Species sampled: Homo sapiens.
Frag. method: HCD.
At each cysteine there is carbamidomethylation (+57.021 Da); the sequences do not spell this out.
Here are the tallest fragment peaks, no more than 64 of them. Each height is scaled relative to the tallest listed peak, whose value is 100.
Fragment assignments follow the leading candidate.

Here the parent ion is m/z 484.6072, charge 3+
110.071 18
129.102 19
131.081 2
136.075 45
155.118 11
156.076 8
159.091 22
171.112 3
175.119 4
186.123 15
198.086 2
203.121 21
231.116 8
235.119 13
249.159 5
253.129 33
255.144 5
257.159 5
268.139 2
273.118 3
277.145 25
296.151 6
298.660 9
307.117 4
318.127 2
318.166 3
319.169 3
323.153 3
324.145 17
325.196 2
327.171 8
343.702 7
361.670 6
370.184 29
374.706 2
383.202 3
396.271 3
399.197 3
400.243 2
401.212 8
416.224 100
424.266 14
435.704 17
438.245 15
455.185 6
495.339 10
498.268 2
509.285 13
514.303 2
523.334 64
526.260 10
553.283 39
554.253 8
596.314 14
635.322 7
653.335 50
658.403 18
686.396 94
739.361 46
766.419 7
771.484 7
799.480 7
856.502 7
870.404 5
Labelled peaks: 686.396 (b6); 523.334 (b5); 653.335 (y7); 136.075 (imm. Y); 253.129 (y2); 658.403 (a6); 110.071 (imm. H); 438.245 (y4); 186.123 (internal GK); 424.266 (b4); 596.314 (y6); 509.285 (y5); 235.119 (y2-H2O); 495.339 (a5); 298.660 (y6²⁺); 327.171 (y7²⁺); 156.076 (y1); 771.484 (a7); 799.480 (b7); 766.419 (y8); 635.322 (y7-H2O); 343.702 (b6²⁺); 856.502 (b8); 257.159 (internal AGK); 255.144 (y5²⁺); 318.166 (y7-H2O²⁺); 396.271 (a4); 171.112 (internal AV); 273.118 (internal GSAG); 400.243 (b7²⁺); 325.196 (b3); 374.706 (y8-H2O²⁺)
Sequence: RPAVVYIGSAGKPH
Chance of being right: 99%
Runners-up: none
Formula: C66H106N20O17
Monoisotopic mass: 1450.8045 Da
Explained intensity: 54%
Source protein: Probable ATP-dependent RNA helicase DDX23 (DDX23, Q9BUQ8)
Location: 623-636
Taxon: Homo sapiens